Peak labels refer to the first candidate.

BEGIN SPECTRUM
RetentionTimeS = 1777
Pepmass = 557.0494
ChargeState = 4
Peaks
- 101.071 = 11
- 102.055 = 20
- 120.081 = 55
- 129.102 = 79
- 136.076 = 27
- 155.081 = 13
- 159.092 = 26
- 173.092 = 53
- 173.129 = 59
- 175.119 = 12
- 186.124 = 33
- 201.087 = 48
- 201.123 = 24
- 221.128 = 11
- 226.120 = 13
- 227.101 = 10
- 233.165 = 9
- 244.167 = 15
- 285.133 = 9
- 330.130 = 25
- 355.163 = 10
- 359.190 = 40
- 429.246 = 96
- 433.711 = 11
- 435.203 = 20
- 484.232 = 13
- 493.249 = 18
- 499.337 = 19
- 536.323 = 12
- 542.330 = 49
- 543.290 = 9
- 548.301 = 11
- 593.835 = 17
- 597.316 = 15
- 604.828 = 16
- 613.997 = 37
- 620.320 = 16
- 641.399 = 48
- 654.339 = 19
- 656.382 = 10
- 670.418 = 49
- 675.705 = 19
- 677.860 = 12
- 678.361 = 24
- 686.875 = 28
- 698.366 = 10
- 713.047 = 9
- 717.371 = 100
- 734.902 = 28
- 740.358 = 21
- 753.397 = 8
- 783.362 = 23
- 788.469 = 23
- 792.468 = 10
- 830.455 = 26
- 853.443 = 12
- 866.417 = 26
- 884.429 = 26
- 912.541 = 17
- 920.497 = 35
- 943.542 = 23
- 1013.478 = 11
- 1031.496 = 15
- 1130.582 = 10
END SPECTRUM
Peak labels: y6 at 717.371, a2 at 173.092, b2 at 201.087, y6^2+ at 359.190, y15^3+ at 613.997, y15^2+ at 920.497, y12-NH3^2+ at 734.902, y11^2+ at 686.875, W immonium at 159.092, y7 at 830.455, y11-NH3^2+ at 678.361, y8 at 943.542, b7 at 740.358, E immonium at 102.055, y3 at 435.203, y17^3+ at 675.705, y10^2+ at 593.835, y5 at 620.320, b8 at 853.443, y1 at 175.119, y9^2+ at 536.323, Q immonium at 101.071, int(PEQ) at 355.163, b12^2+ at 698.366, int(IWDK) at 543.290
Top hit: AEGKPEQIWDKILPGKMER, almost certain, 99%
PTMs: none
Elemental formula: C99H161N27O29S
Theoretical neutral mass: 2224.1674 Da
Error: +0.5 ppm
Share of listed intensity explained: 41%
Bond coverage: 12 of 18
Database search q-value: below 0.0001
Source protein: Elongation factor Ts (tsf, F0RC27)
Residues: 255-273
Measured neutral mass: 2224.168 Da
Order taken from the database: A1-E2, G3-K4, P5-Q7, G15-K16, M17-E18
Probably co-isolated: FHAQLGETFVLPQGK (3+, m/z 557.97): b2 at 285.133, y4 at 429.246, b4 at 484.232, y5 at 542.330, b5 at 597.316, y6 at 641.399, b6 at 654.339, y7 at 788.469, b8 at 884.429, b9 at 1031.496

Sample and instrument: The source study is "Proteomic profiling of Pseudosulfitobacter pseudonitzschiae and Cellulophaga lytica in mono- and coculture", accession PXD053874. Species listed for the study: Cellulophaga lytica and Pseudosulfitobacter pseudonitzschiae. The proteins underwent trypsin digestion. These are HCD spectra acquired on Orbitrap Exploris 480.